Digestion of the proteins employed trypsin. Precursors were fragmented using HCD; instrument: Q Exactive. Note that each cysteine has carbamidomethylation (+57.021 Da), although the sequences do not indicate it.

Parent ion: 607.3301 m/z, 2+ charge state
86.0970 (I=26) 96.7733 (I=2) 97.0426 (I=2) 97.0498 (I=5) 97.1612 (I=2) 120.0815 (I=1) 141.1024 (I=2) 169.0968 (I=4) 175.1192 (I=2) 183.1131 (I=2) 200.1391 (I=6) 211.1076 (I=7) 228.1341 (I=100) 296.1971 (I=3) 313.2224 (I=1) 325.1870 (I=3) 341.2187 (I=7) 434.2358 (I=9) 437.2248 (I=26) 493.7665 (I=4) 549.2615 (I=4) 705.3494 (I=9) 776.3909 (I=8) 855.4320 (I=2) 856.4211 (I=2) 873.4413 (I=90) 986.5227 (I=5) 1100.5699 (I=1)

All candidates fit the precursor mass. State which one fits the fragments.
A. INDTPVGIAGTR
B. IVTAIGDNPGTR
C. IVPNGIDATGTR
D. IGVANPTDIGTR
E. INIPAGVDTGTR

E, i.e. INIPAGVDTGTR.

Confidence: confident, 99%
Matched peaks:
y1 +R: 175.1192
y4 +TGT: 434.2358
y5 +D: 549.2615
y7 +GV: 705.3494
y8 +A: 776.3909
y9 +P: 873.4413
y9++: 437.2248
y10 +I: 986.5227
y10++: 493.7665
y11 +N: 1100.5699
b2 +IN: 228.1341
b3 +I: 341.2187
y9-H2O: 855.4320
y9-NH3: 856.4211
b2-NH3: 211.1076
a2: 200.1391
a3: 313.2224
int PA-CO: 141.1024
int PA: 169.0968
int NIP: 325.1870
imm L/I: 86.0970